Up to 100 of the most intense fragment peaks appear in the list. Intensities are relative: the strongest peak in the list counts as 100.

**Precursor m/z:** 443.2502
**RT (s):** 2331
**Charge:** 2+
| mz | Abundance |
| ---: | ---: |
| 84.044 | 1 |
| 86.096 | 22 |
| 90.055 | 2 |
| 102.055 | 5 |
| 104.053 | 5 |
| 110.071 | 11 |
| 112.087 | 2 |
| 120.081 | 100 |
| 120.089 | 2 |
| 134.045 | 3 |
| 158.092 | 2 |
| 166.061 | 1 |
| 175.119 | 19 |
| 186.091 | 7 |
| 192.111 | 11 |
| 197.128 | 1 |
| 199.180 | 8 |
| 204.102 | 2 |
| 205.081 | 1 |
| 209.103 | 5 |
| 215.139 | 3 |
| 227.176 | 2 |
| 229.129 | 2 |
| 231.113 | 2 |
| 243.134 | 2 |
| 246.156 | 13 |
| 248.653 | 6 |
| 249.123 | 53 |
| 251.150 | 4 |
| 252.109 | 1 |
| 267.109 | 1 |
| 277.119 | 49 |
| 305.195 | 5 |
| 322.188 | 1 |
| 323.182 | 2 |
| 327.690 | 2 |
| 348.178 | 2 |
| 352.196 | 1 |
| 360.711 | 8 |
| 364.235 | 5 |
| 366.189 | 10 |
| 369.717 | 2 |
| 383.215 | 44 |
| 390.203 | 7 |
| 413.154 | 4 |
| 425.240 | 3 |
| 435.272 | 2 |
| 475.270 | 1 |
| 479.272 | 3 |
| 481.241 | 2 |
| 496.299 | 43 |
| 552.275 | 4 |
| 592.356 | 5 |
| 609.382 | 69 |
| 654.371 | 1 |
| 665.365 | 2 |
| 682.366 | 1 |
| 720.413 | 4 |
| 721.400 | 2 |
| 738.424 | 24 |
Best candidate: FELIHAR (0.99)
PTMs: none
Molecular formula: C41H64N12O10
Monoisotopic mass: 884.4868 Da
Termini: one end was not made by the enzyme
Order not shown by the fragments: none
Ions assigned: {"175.119": "y1", "246.156": "y2", "383.215": "y3", "496.299": "y4", "248.653": "y4++", "609.382": "y5", "305.195": "y5++", "738.424": "y6", "369.717": "y6++", "277.119": "b2", "390.203": "b3", "158.092": "y1-NH3", "229.129": "y2-NH3", "366.189": "y3-NH3", "479.272": "y4-NH3", "592.356": "y5-NH3", "720.413": "y6-H2O", "721.400": "y6-NH3", "360.711": "y6-H2O++", "249.123": "a2", "199.180": "int(LI-CO)", "209.103": "int(HA)", "215.139": "int(EL-CO)", "227.176": "int(LI)", "243.134": "int(EL)", "251.150": "int(IH)", "322.188": "int(IHA)", "364.235": "int(LIH)", "435.272": "int(LIHA)", "84.044": "E-H2O immonium", "86.096": "L/I immonium", "102.055": "E immonium", "110.071": "H immonium", "112.087": "R-NH3 immonium", "120.081": "F immonium"}

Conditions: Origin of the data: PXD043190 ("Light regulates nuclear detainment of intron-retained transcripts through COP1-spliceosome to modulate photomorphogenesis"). Organism of origin: Arabidopsis thaliana. Sample conditions: genotype: DCS3 overexpression (HA tag); treatment: immunoprecipitation bait DCS3 (HA tag). The protease used was trypsin. Fragmentation was carried out by HCD, with Orbitrap Fusion as the instrument.